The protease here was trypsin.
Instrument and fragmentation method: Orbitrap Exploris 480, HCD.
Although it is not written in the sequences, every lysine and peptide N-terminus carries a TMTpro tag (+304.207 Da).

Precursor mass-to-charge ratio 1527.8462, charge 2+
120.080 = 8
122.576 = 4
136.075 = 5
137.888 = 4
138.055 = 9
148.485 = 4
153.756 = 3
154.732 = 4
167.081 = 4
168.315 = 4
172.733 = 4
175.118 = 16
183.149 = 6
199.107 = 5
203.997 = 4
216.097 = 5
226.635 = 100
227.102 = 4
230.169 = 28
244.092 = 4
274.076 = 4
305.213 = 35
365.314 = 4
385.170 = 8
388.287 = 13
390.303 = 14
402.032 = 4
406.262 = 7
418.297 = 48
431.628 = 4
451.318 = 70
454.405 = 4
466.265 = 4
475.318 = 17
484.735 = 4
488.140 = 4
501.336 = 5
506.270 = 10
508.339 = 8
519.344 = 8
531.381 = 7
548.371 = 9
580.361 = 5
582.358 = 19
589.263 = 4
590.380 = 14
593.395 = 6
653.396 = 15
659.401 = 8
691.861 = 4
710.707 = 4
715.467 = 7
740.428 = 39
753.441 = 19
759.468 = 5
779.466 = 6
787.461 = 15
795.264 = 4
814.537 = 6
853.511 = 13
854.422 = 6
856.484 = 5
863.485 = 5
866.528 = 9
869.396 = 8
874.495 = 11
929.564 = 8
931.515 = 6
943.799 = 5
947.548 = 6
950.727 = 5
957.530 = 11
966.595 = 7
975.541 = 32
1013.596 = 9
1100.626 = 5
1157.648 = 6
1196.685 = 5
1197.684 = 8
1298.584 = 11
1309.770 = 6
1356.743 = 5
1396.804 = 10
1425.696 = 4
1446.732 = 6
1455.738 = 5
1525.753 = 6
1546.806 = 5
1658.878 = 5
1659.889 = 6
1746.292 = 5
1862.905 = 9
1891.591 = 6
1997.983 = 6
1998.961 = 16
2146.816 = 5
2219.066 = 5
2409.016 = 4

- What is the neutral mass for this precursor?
  3053.678 Da, which is the difference m/z − 1.00728 multiplied by 2.

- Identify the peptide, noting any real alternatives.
  LGPSQSTPTGESVISITELISAMK
Reliability: 0.99

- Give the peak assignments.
  451.318,y1+
582.358,y2+
653.396,y3+
740.428,y4+
853.511,y5+
966.595,y6+
1196.685,y8+
1309.770,y9+
1396.804,y10+
418.297,b1+
475.318,b2+
659.401,b4+
787.461,b5+
874.495,b6+
975.541,b7+
1446.732,b12+
1658.878,b14+
856.484,b6-H2O+
957.530,b7-H2O+
390.303,a1+
759.468,a5+
947.548,a7+
385.170,internal PTGE
305.213,tag ion
1197.684,y8+ 13C
1659.889,b14+ 13C

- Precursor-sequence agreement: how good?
  The theoretical value, m/z 1527.8481, yields a relative error of -1.2 ppm.

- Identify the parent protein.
  Mitochondrial proton/calcium exchanger protein (Letm1, Q9Z2I0), residues 634 to 657.